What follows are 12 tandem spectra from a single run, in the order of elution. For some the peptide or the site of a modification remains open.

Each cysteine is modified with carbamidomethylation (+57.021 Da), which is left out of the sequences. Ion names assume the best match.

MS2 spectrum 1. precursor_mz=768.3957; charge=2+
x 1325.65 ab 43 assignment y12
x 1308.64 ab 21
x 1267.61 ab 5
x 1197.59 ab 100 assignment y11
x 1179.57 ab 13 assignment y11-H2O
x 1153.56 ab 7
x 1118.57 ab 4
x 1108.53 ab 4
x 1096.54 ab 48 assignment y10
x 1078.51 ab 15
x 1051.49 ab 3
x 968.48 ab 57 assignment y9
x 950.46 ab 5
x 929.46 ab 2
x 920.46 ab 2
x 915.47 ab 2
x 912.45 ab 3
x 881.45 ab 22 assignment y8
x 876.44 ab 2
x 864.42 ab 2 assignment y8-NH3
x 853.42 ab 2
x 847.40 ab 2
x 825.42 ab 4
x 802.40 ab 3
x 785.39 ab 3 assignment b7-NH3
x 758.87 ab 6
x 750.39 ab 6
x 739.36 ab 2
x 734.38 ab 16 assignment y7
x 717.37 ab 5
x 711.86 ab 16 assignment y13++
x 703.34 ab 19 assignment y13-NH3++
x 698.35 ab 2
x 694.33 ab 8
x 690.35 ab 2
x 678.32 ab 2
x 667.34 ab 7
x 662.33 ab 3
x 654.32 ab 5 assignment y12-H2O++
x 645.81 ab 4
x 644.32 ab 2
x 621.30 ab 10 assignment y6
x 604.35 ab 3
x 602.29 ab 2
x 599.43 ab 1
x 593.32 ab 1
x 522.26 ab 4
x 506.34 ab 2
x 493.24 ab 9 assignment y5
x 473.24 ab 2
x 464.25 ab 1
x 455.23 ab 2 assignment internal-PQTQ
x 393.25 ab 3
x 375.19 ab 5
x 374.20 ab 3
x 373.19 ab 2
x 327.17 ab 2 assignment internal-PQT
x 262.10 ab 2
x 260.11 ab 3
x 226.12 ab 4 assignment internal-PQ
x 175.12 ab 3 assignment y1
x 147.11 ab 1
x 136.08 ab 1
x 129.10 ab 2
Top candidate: LPQTQSFLQSSGSR
How sure: confident
Matched intensity: 69% | Protein: Uncharacterized protein (BN1205_090790, A0A125YJX6) | Measured neutral mass: 1534.777 Da | Stretches of unproven order: S10-S13

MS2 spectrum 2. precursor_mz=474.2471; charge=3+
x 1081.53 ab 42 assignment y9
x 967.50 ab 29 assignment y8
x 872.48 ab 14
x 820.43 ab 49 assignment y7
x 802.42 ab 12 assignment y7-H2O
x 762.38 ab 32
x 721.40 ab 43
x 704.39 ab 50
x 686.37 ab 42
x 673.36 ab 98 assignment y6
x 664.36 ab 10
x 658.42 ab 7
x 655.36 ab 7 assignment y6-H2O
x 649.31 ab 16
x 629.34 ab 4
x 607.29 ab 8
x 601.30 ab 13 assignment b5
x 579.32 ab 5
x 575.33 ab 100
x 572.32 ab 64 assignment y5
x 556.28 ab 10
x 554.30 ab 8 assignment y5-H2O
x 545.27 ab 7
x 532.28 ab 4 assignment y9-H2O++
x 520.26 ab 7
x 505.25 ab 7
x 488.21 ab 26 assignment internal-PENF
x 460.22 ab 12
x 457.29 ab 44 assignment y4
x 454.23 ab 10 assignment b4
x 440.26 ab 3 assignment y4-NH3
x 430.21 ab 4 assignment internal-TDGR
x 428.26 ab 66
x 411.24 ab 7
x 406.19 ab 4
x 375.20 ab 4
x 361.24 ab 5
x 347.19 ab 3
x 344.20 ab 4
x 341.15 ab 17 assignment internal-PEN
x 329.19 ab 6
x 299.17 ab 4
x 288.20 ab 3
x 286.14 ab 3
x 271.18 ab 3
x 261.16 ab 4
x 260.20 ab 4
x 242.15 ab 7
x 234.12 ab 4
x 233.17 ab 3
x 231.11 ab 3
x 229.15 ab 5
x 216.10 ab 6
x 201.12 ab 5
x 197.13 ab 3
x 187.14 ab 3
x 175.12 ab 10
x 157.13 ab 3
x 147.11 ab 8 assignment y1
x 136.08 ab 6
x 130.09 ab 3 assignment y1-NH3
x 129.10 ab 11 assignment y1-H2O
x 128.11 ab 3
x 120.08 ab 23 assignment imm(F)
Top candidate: LPENFFTDGRPK
How sure: confident
Matched intensity: 46% | Protein: protein disulfide-isomerase (BN1205_064730, B9PM19) | Measured neutral mass: 1419.719 Da | Stretches of unproven order: L1-E3, G9-P11

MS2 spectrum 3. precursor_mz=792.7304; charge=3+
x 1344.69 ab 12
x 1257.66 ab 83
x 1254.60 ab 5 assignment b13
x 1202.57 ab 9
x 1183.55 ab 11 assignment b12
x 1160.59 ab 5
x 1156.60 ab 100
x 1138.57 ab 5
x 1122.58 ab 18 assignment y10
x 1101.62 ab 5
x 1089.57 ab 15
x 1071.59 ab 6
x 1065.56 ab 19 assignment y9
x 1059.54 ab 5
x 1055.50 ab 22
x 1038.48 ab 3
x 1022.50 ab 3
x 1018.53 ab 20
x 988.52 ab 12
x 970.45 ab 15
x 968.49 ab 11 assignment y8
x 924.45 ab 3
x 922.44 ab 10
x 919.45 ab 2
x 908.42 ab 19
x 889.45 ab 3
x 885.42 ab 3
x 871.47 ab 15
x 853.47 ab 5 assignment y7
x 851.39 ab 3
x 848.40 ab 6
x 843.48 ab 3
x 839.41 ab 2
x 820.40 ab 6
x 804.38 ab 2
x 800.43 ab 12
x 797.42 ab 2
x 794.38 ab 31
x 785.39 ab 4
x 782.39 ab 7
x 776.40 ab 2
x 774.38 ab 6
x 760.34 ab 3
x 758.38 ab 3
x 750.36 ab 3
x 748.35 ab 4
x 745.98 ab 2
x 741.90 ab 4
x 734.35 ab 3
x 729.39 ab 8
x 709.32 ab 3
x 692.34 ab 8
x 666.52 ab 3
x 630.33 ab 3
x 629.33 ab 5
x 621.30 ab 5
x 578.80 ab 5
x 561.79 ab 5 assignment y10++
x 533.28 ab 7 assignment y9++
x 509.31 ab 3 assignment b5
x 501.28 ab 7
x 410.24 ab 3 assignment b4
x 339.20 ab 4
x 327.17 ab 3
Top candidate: APLQVGTEQSGDAGPDDEVLLHK
How sure: probable
Matched intensity: 14% | Protein: Conserved oligomeric Golgi complex subunit 6 (BN1205_064900, V4ZJ50) | Measured neutral mass: 2375.169 Da | Stretches of unproven order: A1-Q4, G6-D12, D17-K23

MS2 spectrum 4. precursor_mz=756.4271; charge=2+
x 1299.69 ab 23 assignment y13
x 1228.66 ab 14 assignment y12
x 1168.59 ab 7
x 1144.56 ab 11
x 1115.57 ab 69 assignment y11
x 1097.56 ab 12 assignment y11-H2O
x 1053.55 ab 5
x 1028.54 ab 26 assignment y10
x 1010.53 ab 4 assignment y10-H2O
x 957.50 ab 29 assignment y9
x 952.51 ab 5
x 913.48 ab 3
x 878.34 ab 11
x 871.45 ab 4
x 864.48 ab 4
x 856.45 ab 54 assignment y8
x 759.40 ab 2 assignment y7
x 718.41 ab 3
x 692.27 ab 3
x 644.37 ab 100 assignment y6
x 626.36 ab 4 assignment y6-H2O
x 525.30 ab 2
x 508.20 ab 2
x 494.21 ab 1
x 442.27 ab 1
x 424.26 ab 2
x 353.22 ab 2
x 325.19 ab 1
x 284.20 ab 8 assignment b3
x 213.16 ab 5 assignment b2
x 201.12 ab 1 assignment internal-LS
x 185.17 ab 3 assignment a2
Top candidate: VIALSATPDPSVVSR
How sure: confident
Matched intensity: 83% | Protein: Serine/threonine-protein phosphatase T (BN1205_096300, B6K8R8) | Measured neutral mass: 1510.840 Da | Stretches of unproven order: V1-I2, P10-R15
Further peaks fit a co-eluting peptide: ESQDTSFTTLVER (2+), giving 718.41 [y6], 952.51 [y8], 1053.55 [y9], 1168.59 [y10]

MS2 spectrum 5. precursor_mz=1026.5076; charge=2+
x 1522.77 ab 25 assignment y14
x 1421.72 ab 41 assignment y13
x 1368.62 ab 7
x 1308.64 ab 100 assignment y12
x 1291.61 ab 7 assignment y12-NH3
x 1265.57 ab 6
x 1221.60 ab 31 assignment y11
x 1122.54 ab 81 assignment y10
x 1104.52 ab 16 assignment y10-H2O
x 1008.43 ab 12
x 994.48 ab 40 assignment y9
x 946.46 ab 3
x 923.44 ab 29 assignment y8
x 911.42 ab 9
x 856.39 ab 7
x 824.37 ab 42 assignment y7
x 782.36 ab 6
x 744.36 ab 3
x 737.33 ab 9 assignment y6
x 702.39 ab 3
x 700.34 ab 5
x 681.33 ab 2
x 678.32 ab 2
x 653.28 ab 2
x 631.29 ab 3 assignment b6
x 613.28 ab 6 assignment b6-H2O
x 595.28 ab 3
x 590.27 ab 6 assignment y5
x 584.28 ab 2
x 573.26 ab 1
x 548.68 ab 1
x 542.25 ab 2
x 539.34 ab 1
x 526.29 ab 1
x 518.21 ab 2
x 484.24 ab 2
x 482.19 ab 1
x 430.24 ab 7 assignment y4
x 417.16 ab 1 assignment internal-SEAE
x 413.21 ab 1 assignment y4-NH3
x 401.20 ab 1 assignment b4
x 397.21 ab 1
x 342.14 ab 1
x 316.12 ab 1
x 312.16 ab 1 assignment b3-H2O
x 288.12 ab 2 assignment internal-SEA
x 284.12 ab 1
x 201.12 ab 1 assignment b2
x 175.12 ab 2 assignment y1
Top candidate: LSEAETLSVQAVSFCPASR
How sure: confident
Matched intensity: 84% | Protein: Uncharacterized protein (BN1205_070140, A0A125YG06) | Measured neutral mass: 2051.001 Da | Stretches of unproven order: L1-S2, E3-A4, P16-S18

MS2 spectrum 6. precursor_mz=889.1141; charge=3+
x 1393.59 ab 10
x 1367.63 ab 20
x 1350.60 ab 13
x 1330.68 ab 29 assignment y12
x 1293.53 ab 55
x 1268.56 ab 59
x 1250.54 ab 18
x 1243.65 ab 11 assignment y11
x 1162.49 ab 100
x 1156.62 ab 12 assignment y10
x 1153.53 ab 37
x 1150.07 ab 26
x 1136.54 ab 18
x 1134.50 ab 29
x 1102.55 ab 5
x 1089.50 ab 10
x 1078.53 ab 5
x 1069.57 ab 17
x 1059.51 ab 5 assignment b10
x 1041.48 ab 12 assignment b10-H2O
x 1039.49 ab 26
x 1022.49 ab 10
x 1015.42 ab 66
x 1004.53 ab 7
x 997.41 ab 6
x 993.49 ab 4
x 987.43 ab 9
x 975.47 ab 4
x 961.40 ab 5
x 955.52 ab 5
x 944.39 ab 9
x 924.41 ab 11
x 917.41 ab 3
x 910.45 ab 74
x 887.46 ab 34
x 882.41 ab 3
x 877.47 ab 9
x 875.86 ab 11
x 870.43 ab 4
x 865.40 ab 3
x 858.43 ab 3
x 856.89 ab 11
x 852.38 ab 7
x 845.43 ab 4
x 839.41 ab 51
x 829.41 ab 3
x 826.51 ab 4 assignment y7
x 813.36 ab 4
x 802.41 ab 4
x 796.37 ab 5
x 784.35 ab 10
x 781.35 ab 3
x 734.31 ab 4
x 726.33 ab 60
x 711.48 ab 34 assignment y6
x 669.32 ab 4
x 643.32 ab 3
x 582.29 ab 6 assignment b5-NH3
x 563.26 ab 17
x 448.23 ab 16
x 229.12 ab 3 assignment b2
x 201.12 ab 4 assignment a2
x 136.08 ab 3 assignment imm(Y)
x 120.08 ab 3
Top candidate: DIIEQTSNSAYLSSSNEDPQLLIK
How sure: probable
Matched intensity: 12% | Measured neutral mass: 2664.320 Da | Stretches of unproven order: D1-I2, I3-A10, Y11-L12, S15-E17, P19-K24

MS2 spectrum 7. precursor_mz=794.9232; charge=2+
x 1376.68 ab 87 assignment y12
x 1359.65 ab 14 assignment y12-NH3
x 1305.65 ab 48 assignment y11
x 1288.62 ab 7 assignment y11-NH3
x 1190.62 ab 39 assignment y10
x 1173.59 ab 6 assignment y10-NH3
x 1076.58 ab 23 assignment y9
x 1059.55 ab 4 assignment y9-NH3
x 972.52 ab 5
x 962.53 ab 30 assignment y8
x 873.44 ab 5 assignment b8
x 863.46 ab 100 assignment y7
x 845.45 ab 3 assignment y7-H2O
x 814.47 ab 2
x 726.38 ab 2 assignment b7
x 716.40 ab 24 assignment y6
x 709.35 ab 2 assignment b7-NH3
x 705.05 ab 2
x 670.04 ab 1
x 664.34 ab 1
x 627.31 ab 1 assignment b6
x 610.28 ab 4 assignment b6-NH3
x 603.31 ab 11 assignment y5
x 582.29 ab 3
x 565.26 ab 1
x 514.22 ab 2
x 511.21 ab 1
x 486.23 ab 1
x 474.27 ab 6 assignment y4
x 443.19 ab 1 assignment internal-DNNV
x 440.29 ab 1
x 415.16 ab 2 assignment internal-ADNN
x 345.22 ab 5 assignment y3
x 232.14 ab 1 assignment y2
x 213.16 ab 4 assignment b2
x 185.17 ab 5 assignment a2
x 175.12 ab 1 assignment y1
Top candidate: VLADNNVFLEELGR
How sure: confident
Matched intensity: 95% | Protein: Signal recognition particle 14 kDa protein (BN1205_078110, B6KAS8) | Measured neutral mass: 1587.832 Da | Stretches of unproven order: V1-L2

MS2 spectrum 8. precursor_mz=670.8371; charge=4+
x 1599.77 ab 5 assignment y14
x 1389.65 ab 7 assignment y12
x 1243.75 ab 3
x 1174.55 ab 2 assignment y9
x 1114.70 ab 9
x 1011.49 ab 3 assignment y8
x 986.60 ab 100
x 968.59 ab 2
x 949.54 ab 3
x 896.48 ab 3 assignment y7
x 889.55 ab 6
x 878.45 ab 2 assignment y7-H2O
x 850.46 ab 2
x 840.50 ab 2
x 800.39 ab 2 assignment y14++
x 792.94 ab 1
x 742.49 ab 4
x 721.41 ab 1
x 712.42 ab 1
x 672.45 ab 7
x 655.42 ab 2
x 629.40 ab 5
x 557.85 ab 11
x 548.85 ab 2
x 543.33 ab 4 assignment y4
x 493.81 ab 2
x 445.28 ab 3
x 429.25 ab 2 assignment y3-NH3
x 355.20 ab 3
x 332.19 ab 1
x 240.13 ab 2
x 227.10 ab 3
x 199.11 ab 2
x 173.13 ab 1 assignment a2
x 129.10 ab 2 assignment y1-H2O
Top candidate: SLCPYPLHLPISGAYDESHPWIK
How sure: probable
Matched intensity: 16% | Measured neutral mass: 2679.319 Da | Stretches of unproven order: S1-L9, P10-I11, S12-A14, E17-H19, P20-K23

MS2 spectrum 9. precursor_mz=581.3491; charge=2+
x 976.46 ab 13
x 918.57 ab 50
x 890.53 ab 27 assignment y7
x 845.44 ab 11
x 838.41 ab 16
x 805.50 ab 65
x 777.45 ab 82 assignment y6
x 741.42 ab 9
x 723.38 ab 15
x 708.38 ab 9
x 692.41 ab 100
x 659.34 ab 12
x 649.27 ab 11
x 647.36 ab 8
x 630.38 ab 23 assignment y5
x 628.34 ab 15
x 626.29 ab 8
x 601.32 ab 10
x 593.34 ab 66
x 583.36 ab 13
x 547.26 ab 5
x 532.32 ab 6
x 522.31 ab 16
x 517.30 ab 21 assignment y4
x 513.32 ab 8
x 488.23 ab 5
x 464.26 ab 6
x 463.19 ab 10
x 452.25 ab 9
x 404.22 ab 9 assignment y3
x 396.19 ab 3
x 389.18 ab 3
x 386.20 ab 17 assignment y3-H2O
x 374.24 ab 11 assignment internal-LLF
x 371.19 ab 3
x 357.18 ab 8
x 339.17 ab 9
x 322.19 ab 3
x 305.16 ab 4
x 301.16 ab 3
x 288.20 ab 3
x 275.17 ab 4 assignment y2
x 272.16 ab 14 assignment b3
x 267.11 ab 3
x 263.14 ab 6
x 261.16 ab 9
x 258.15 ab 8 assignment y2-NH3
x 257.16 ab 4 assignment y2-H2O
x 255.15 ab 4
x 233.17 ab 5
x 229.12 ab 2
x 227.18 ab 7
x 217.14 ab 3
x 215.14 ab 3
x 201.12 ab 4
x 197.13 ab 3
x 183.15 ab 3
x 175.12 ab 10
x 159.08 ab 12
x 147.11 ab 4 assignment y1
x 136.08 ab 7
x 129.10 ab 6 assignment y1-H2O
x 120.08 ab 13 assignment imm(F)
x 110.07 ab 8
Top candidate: SALLFLLEQK
How sure: confident
Matched intensity: 28% | Measured neutral mass: 1160.684 Da | Stretches of unproven order: S1-L3

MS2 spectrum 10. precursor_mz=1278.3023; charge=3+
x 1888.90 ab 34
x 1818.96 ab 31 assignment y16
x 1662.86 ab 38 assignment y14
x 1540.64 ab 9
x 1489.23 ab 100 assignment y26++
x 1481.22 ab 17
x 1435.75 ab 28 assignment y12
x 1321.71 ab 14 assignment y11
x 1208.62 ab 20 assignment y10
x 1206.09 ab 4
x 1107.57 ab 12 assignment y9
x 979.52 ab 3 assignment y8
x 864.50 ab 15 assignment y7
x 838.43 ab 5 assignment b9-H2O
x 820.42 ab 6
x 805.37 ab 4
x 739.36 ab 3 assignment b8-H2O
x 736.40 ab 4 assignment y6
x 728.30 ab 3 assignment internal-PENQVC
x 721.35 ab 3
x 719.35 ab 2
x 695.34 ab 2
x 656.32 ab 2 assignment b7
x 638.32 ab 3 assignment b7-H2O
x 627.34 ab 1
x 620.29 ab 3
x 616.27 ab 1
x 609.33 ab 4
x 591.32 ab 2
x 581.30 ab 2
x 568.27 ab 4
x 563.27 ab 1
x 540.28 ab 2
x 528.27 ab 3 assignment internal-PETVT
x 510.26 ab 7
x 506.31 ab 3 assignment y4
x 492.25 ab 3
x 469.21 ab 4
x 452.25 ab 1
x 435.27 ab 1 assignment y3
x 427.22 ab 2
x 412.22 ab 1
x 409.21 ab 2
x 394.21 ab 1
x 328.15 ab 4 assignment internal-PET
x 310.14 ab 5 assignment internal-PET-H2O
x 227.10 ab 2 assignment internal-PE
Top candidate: GTAPETVTVPENQVCSSWAGVNINLTQDKTEALFR
How sure: probable
Matched intensity: 71% | Protein: SAG-related sequence SRS59B (TGRH88_064830, A0A7J6JVU8) | Measured neutral mass: 3831.885 Da | Stretches of unproven order: G1-V7, T8-V9, P10-A19, G20-V21, N22-I23, T30-E31, L33-R35

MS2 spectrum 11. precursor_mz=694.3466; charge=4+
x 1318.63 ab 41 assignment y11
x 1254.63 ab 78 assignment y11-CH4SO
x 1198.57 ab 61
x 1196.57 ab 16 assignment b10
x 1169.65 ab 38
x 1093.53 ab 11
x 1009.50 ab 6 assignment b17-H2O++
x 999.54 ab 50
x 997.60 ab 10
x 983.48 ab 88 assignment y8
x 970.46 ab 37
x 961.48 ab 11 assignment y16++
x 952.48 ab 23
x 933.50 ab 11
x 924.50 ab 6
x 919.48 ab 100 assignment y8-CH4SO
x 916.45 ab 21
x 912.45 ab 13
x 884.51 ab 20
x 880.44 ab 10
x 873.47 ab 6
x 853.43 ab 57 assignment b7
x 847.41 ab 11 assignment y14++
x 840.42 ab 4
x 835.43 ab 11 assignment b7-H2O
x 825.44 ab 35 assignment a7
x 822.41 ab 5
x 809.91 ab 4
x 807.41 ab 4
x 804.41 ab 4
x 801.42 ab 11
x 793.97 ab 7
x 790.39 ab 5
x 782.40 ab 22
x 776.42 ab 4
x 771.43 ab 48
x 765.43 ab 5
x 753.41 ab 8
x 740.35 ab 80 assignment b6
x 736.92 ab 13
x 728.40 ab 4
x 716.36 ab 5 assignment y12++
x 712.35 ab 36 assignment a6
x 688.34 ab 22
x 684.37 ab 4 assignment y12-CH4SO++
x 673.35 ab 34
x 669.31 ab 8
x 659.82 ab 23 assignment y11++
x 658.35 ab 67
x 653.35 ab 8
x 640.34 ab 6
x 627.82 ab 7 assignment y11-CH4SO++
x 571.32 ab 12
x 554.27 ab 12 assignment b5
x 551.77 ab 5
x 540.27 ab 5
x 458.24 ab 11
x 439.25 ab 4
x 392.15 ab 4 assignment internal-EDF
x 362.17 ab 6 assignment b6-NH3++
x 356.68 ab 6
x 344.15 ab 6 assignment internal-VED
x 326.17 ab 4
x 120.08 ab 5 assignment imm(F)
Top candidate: ERGPNWIVEDFLPTHPFFVNM[Oxidation]GR
How sure: probable
Matched intensity: 50% | Protein: Cg8 family protein (BN1205_072080, B9PLQ5) | Measured neutral mass: 2773.357 Da | Stretches of unproven order: E1-N5, V8-E9, P13-H15, P16-R23
Further peaks fit a co-eluting peptide: LPIDVDEMGIDLLSLSSHK (3+), giving 439.25 [b4], 458.24 [y4], 571.32 [y5], 653.35 [b6], 658.35 [y6], 771.43 [y7], 782.40 [b7], 970.46 [b9], 999.54 [y9], 1169.65 [y11], 1198.57 [b11]

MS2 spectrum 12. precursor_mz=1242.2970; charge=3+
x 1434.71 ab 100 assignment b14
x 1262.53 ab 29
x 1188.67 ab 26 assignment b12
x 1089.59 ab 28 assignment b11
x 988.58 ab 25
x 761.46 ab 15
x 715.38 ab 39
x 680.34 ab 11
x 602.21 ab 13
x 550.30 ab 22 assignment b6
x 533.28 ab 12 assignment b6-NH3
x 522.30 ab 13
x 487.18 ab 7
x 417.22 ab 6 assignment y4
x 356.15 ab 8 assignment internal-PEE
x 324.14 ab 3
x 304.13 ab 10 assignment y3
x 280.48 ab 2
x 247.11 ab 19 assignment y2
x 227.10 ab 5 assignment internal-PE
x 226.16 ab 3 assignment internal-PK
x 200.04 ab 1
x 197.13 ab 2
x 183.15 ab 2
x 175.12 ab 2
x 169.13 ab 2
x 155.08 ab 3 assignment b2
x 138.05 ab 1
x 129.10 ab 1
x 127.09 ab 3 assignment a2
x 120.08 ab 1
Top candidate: GPANPLPDTIIVMDPKPEIPVVQPEEMDEGVLGPM
How sure: possible
Measured neutral mass: 3723.869 Da

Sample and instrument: Organisms in this study: Homo sapiens and Toxoplasma gondii RH. Sample conditions: strain: RH AP2XII-1 mAID / AP2XI-2 mAID; material: infected human foreskin fibroblast cells; genotype: AP2XII-1 and AP2XI-2 conditional double knockdown (auxin-inducible degron); treatment: indole-3-acetic acid (AP2 depletion); time: 48 h; medium: DMEM with 10% fetal bovine serum. The digestion used trypsin. Instrument for these spectra: Q Exactive HF.